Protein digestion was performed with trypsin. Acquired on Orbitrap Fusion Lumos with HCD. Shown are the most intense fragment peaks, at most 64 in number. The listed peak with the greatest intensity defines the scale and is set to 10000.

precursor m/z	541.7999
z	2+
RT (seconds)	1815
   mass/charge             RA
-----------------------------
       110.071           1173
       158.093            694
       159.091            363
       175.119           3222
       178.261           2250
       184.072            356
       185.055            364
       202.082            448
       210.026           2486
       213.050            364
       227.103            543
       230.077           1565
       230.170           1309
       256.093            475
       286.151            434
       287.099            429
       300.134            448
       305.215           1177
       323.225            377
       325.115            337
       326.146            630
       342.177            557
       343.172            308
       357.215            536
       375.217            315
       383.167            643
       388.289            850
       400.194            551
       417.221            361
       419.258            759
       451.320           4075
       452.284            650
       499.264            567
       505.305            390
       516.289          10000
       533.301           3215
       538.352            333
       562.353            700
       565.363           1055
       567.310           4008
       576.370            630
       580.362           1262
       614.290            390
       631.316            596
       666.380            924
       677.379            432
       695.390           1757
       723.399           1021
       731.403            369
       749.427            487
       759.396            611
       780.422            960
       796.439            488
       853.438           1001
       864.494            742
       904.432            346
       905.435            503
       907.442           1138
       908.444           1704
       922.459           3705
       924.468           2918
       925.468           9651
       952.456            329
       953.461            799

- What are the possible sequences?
  1. [TMTpro]-FDVGGQR (99%)

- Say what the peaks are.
  175.119  y1
417.221  y4
516.289  y5
631.316  y6
452.284  b1
567.310  b2
666.380  b3
723.399  b4
780.422  b5
158.093  y1-NH3
286.151  y2-NH3
343.172  y3-NH3
400.194  y4-NH3
499.264  y5-NH3
614.290  y6-NH3
342.177  internal VGGQ
305.215  tag ion

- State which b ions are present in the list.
  b1, b2, b3, b4 and b5.

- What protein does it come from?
  Guanine nucleotide-binding protein G(s) subunit alpha isoforms XLas (Gnas, Q6R0H7), residues 961 to 967 (other genes whose proteins hold it: 8).

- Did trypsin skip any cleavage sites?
  There are none.